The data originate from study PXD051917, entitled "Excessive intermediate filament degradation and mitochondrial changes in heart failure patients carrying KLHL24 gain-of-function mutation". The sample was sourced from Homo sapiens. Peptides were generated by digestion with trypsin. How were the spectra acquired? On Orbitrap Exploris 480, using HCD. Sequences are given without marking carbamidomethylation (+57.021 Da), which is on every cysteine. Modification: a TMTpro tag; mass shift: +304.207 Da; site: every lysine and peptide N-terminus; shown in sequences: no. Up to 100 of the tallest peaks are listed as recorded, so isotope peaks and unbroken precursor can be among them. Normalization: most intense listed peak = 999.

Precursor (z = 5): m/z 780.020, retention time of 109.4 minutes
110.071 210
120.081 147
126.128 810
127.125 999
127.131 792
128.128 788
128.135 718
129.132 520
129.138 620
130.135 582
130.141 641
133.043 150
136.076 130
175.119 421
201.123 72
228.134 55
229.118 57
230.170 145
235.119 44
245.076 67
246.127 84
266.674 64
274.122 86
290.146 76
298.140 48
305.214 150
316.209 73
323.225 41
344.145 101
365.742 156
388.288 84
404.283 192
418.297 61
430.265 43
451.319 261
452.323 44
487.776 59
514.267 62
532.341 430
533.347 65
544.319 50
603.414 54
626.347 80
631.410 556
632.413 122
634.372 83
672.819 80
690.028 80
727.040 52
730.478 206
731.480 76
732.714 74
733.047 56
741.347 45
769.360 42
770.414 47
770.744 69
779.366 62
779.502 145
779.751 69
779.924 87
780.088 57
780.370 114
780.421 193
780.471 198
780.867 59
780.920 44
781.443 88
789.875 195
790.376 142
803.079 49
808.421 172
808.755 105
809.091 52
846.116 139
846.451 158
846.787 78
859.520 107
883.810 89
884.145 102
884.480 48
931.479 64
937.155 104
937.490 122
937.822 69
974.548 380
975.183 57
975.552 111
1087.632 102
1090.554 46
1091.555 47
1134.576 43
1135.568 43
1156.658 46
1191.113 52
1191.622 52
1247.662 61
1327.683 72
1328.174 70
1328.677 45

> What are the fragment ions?
y1 +R at 175.119, y2 +D at 290.146, y9 2+ at 514.267, y12 2+ +GME at 672.819, y13 2+ +H at 741.347, y14 2+ +P at 789.875, y16 3+ +GK at 690.028, y17 3+ +Q at 732.714, y18 3+ +I at 770.414, y19 3+ +N at 808.421, y20 3+ +L at 846.116, y21 3+ +L at 883.810, y22 3+ +C at 937.155, b1 +V at 404.283, b2 +Q at 532.341, b3 +V at 631.410, b4 +V at 730.478, b5 +E at 859.520, b6 +D at 974.548, b7 +I at 1087.632, b8 +C at 1247.662, y6-NH3 at 769.360, a3 at 603.414, int VE-CO at 201.123, int QV at 228.134, int VE at 229.118, int PH at 235.119, int ED at 245.076, int IC-CO at 246.127, int IC at 274.122, int VED at 344.145, imm. H at 110.071, imm. C(cam) at 133.043, whole tag at 305.214, reporter ion at 126.128, reporter ion at 127.125, reporter ion at 127.131, reporter ion at 128.128, reporter ion at 128.135, reporter ion at 129.132, reporter ion at 129.138, reporter ion at 130.135, reporter ion at 130.141, b2 13C at 533.347, b3 13C at 632.413, b4 13C at 731.480, y17 3+ 13C at 733.047, y18 3+ 13C at 770.744, y14 2+ 13C at 790.376, y19 3+ 13C at 808.755, y19 3+ 13C2 at 809.091, y20 3+ 13C at 846.451, y20 3+ 13C2 at 846.787, y21 3+ 13C at 884.145, y21 3+ 13C2 at 884.480, y22 3+ 13C at 937.490, y22 3+ 13C2 at 937.822, b6 13C at 975.552

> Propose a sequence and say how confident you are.
1. VQVVEDICLLNIQGKPHGMEGALPNREDR [99%]